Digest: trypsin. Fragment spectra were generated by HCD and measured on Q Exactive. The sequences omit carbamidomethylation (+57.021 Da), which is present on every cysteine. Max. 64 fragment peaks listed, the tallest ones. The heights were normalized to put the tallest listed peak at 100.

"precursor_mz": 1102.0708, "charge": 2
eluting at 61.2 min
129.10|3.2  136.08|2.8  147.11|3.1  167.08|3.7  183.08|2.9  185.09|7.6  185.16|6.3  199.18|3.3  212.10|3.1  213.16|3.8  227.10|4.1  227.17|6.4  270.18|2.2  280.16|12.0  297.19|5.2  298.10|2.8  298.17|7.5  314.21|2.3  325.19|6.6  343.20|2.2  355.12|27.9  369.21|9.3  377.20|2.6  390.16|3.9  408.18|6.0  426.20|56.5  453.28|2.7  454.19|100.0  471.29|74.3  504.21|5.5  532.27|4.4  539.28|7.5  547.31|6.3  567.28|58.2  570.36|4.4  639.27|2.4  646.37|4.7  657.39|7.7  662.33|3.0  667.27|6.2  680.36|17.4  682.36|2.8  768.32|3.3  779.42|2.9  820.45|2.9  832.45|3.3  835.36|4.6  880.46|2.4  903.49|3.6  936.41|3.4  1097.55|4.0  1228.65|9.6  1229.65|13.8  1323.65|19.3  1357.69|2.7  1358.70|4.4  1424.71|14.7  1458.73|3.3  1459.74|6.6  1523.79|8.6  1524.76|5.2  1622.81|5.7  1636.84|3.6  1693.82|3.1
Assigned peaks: 147.11 y1+; 471.29 y5+; 570.36 y6+; 657.39 y7+; 820.45 y8+; 1097.55 y10+; 1323.65 y12+; 662.33 y12++; 1424.71 y13+; 1523.79 y14+; 1636.84 y15+; 183.08 b2+; 298.10 b3+; 355.12 b4+; 454.19 b5+; 567.28 b6+; 680.36 b7+; 779.42 b8+; 880.46 b9+; 129.10 y1-H2O+; 426.20 a5+; 539.28 a6+; 185.16 internal VI-CO; 199.18 internal II-CO; 212.10 internal PGG; 213.16 internal VI; 227.10 internal PE; 227.17 internal II; 270.18 internal GVI; 280.16 internal VTP-H2O; 298.17 internal VTP; 314.21 internal IVT; 325.19 internal PGGL; 390.16 internal PEY; 504.21 internal PEYN; 667.27 internal PEYNY; 136.08 Y immonium
What it could be: {"(-17.03)-QADGVIIVTPEYNYSVPGGLK": 0.99}
Mods: cyclisation to pyroglutamate on the N-terminus; Molecular formula: C101H155N23O32; Precursor mass error: +2.8 ppm; Bonds covered: 14 of 20; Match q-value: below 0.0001; Precursor neutral mass: 2202.127 Da